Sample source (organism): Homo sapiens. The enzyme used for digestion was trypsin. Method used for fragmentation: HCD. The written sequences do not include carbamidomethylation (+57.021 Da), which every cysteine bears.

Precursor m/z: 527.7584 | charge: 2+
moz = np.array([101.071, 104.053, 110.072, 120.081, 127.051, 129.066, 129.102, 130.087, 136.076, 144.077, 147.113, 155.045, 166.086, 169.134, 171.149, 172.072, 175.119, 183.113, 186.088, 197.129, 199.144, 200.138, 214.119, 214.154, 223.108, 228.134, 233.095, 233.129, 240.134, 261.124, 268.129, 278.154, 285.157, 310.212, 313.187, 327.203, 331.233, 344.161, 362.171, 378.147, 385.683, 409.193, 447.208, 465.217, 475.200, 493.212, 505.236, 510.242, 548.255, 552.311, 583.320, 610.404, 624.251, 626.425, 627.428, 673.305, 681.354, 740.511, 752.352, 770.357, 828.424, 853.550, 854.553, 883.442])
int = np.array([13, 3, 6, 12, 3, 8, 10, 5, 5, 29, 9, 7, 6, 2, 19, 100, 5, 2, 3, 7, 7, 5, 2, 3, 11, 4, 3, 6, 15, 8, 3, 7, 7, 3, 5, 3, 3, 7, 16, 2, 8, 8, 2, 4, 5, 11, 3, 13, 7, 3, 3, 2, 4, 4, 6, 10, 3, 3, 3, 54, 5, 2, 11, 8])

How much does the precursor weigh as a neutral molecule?
A neutral mass of 1053.502 Da follows from (m/z − 1.00728) × 2.

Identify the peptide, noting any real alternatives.
#1 [Carbamyl]-QIPYTMMK (0.99)

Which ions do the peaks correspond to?
101.071 immonium Q; 104.053 immonium M; 129.102 y1-18; 130.087 y1-17; 136.076 immonium Y; 144.077 a1; 147.113 y1; 172.072 b1; 233.095 int TM; 261.124 y2-17; 268.129 b2-17; 278.154 y2; 285.157 b2; 344.161 int PYT-18; 362.171 int PYT; 385.683 y6^2+; 409.193 y3; 493.212 y4-17; 510.242 y4; 624.251 int PYTMM; 673.305 y5; 752.352 y6-18; 770.357 y6; 883.442 y7

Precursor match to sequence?
The calculated value is m/z 527.7566, and the resulting error is +3.3 ppm.

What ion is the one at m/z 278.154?
The ion observed at m/z 278.154 is y2. It represents the last 2 residues (MK), charge 1+.

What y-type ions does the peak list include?
y1, y2, y3, y4, y5, y6 and y7.

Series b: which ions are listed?
b1 and b2.